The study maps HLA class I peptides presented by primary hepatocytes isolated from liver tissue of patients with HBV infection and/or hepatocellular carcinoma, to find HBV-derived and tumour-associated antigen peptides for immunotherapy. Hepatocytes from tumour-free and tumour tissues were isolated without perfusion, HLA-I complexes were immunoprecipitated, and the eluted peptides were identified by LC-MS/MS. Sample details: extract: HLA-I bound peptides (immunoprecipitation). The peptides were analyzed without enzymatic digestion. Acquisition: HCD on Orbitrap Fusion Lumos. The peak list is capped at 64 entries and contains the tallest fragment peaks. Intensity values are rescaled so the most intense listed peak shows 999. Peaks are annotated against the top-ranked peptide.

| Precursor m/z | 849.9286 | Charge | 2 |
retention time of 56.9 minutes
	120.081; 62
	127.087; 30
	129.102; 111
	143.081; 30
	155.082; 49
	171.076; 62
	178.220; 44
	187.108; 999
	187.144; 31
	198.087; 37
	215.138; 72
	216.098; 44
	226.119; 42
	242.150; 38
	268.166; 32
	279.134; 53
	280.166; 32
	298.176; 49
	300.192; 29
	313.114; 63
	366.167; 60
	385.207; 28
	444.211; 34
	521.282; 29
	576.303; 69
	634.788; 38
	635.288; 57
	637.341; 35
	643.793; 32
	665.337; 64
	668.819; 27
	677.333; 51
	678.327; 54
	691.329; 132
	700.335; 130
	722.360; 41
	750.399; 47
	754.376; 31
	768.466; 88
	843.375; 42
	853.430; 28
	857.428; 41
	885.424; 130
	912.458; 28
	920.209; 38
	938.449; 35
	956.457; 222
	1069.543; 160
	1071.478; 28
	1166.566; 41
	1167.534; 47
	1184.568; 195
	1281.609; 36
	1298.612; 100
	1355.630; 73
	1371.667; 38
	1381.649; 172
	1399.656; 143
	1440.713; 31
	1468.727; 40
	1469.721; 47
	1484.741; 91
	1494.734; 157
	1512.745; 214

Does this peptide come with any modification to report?
Negative.

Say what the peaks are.
187.108: y2 | 300.192: y3 | 215.138: b2 | 665.337: b6 | 722.360: b7 | 885.424: b8 | 956.457: b9 | 1069.543: b10 | 1184.568: b11 | 1298.612: b12 | 1399.656: b13 | 700.335: b13(2+) | 1512.745: b14 | 268.166: b3-H2O | 938.449: b9-H2O | 1166.566: b11-H2O | 1167.534: b11-NH3 | 1381.649: b13-H2O | 691.329: b13-H2O(2+) | 1494.734: b14-H2O | 187.144: a2 | 637.341: a6 | 857.428: a8 | 1371.667: a13 | 1484.741: a14 | 198.087: NT-H2O internal | 216.098: NT internal | 444.211: LDNT internal

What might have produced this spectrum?
ITAQNHGYALDNTLPA
Certainty: 0.99

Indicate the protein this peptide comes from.
Carbamoyl-phosphate synthase [ammonia], mitochondrial (CPS1, P31327), residues 332 to 347.

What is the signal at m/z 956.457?
m/z 956.457 is assigned as b9, that is, the first 9 residues (ITAQNHGYA), charge 1+.

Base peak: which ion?
m/z 187.108 is assigned as y2, that is, the last 2 residues (PA), charge 1+.